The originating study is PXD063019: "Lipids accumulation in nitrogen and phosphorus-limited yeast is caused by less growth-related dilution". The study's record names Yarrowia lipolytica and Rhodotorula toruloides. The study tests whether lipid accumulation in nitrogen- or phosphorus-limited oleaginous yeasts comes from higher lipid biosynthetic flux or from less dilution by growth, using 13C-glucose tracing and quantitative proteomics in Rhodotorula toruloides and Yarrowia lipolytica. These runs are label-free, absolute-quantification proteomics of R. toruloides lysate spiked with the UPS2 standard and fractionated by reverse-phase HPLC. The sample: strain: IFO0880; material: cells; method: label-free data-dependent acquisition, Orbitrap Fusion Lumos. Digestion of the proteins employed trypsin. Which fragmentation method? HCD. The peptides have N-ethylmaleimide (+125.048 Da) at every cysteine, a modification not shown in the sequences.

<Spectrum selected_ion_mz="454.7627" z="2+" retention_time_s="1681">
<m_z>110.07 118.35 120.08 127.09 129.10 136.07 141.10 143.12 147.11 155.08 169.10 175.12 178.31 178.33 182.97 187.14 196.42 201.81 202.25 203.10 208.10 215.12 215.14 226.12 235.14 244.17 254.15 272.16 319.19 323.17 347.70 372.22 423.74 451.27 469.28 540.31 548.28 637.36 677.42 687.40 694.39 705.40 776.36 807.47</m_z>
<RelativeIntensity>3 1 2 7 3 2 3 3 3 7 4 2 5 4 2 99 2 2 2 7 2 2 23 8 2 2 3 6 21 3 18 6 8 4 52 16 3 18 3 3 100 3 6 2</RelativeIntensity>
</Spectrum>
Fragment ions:
mz,ion
147.11,y1
372.22,y4
469.28,y5
235.14,y5(2+)
540.31,y6
637.36,y7
319.19,y7(2+)
694.39,y8
347.70,y8(2+)
807.47,y9
215.14,b2
272.16,b3
129.10,y1-H2O
254.15,b3-H2O
187.14,a2
244.17,a3
127.09,int GP-CO
141.10,int PA-CO
155.08,int GP
169.10,int PA
226.12,int GPA
323.17,int GPAP
Sequence: TLGPAPPGAK (prob. 99%)
Modified residues: none; Elemental formula: C41H69N11O12; Theoretical neutral mass: 907.5127 Da; Precursor mass error: -2.1 ppm; Cleavages seen: 7 of 9; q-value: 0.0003